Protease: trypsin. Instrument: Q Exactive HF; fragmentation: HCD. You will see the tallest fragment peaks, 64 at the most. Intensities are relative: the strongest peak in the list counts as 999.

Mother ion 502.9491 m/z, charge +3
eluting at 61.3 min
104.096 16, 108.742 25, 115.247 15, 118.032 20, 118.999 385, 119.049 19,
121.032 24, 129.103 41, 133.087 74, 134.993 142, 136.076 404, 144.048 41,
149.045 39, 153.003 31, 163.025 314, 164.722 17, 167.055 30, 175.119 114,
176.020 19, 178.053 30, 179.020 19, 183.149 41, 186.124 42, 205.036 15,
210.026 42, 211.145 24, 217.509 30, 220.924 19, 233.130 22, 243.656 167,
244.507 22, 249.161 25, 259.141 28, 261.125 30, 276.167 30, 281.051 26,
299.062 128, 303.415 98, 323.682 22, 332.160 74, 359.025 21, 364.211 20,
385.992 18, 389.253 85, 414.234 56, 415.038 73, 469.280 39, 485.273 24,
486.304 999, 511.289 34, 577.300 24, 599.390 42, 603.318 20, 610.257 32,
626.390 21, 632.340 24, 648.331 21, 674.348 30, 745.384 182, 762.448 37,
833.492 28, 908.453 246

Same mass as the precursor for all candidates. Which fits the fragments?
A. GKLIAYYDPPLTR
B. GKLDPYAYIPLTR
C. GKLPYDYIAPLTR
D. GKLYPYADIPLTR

The answer is B, GKLDPYAYIPLTR.

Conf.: 99%
Peak annotations: 136.076 [imm Y]; 175.119 [y(1)]; 183.149 [IP-CO internal]; 186.124 [b(2)]; 211.145 [IP internal]; 233.130 [PY-CO internal]; 243.656 [y(4)++]; 259.141 [y(2)-NH3]; 261.125 [PY internal]; 276.167 [y(2)]; 332.160 [PYA internal]; 389.253 [y(3)]; 414.234 [b(4)]; 469.280 [y(4)-NH3]; 486.304 [y(4)]; 511.289 [b(5)]; 599.390 [y(5)]; 674.348 [b(6)]; 745.384 [b(7)]; 762.448 [y(6)]; 833.492 [y(7)]; 908.453 [b(8)]